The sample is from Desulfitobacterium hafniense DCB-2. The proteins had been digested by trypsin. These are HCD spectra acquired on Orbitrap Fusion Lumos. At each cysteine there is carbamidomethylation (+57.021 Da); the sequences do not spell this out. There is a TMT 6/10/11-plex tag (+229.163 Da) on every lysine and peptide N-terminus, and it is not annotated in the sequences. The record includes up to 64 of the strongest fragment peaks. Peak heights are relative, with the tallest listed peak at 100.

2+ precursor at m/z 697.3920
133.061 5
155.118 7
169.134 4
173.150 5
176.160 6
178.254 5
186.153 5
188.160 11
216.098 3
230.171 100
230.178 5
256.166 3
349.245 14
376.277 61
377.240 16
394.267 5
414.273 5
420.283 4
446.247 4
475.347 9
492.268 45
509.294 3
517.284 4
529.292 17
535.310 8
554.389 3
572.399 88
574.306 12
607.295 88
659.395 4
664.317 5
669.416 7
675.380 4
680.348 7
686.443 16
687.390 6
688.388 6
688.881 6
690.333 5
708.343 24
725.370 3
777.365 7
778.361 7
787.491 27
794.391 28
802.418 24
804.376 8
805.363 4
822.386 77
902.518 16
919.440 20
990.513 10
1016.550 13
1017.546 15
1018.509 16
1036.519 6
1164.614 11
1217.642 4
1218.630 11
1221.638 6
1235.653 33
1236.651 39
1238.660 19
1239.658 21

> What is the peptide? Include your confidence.
FDDTNPVK
Reliability: near certain

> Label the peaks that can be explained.
| m/z | ion |
|---|---|
| 230.171 | whole tag |
| 572.399 | y3+ |
| 607.295 | b3+ |
| 822.386 | b5+ |
| 376.277 | y1+ |
| 492.268 | b2+ |
| 794.391 | a5+ |
| 787.491 | y5+ |
| 708.343 | b4+ |
| 919.440 | b6+ |
| 1018.509 | b7+ |
| 686.443 | y4+ |
| 902.518 | y6+ |
| 377.240 | b1+ |
| 1017.546 | y7+ |
| 349.245 | a1+ |
| 990.513 | a7+ |
| 475.347 | y2+ |
| 804.376 | b5-H2O+ |
| 680.348 | a4+ |
| 669.416 | y4-NH3+ |
| 688.881 | precursor-NH3++ |
| 688.388 | precursor-H2O++ |
| 690.333 | b4-H2O+ |
| 805.363 | b5-NH3+ |
| 554.389 | y3-H2O+ |
| 216.098 | internal-TN |

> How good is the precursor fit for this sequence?
The expected m/z is 697.3900, making the error +2.8 ppm.